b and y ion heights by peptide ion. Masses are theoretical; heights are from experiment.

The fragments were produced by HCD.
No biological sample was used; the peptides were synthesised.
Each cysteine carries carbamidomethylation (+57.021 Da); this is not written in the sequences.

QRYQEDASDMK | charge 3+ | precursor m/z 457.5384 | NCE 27
mz=147.113 int=34 y1
mz=224.619 int=3 b3^2
mz=240.610 int=1 y4^2
mz=276.128 int=6 y5^2
mz=278.153 int=100 y2
mz=285.167 int=10 b2
mz=288.648 int=11 b4^2
mz=333.642 int=2 y6^2
mz=353.169 int=7 b5^2
mz=393.180 int=27 y3
mz=410.683 int=15 b6^2
mz=446.201 int=16 b7^2
mz=448.230 int=36 b3
mz=480.212 int=57 y4
mz=489.717 int=2 b8^2
mz=551.249 int=71 y5
mz=576.289 int=33 b4
mz=612.751 int=3 b10^2
mz=621.775 int=10 y10^2
mz=666.276 int=76 y6
mz=705.331 int=9 b5
mz=795.319 int=32 y7
mz=820.358 int=12 b6
mz=891.396 int=2 b7

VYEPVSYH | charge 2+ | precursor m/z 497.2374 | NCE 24
mz=156.077 int=17 y1
mz=263.139 int=100 b2
mz=301.650 int=7 y5^2
mz=319.140 int=8 y2
mz=392.182 int=30 b3
mz=406.172 int=20 y3
mz=489.234 int=14 b4
mz=505.241 int=4 y4
mz=602.293 int=96 y5
mz=731.336 int=30 y6
mz=894.399 int=5 y7

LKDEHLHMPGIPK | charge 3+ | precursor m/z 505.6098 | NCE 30
mz=147.113 int=16 y1
mz=242.186 int=5 b2
mz=244.166 int=100 y2
mz=256.166 int=4 y5^2
mz=357.213 int=3 b3
mz=390.215 int=8 y7^2
mz=414.271 int=1 y4
mz=437.233 int=11 b7^2
mz=446.757 int=3 y8^2
mz=502.753 int=13 b8^2
mz=511.324 int=34 y5
mz=515.287 int=7 y9^2
mz=579.790 int=32 b10^2
mz=623.315 int=11 b5
mz=636.332 int=21 b11^2
mz=637.322 int=57 y11^2
mz=642.364 int=12 y6
mz=701.369 int=33 y12^2
mz=736.399 int=7 b6
mz=779.423 int=12 y7
mz=873.458 int=6 b7
mz=1004.498 int=8 b8
mz=1158.572 int=10 b10

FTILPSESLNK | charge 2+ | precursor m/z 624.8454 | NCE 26
mz=147.113 int=1 y1
mz=249.123 int=15 b2
mz=261.156 int=2 y2
mz=362.207 int=15 b3
mz=374.240 int=2 y3
mz=387.703 int=9 y7^2
mz=444.245 int=3 y8^2
mz=461.272 int=2 y4
mz=475.292 int=10 b4
mz=500.787 int=2 y9^2
mz=572.344 int=2 b5
mz=590.314 int=11 y5
mz=659.376 int=1 b6
mz=677.346 int=11 y6
mz=774.399 int=100 y7
mz=887.483 int=25 y8
mz=1000.567 int=18 y9
mz=1101.615 int=2 y10

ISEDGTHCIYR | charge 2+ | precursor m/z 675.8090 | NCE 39
mz=175.119 int=79 y1
mz=201.123 int=21 b2
mz=338.182 int=32 y2
mz=374.682 int=49 y5^2
mz=425.205 int=7 y6^2
mz=451.266 int=29 y3
mz=453.716 int=18 y7^2
mz=502.214 int=2 b5
mz=511.230 int=14 y8^2
mz=575.751 int=3 y9^2
mz=611.297 int=100 y4
mz=619.267 int=13 y10^2
mz=748.356 int=66 y5
mz=849.404 int=20 y6
mz=900.352 int=9 b8
mz=906.425 int=75 y7
mz=1021.452 int=46 y8
mz=1150.495 int=20 y9
mz=1237.527 int=39 y10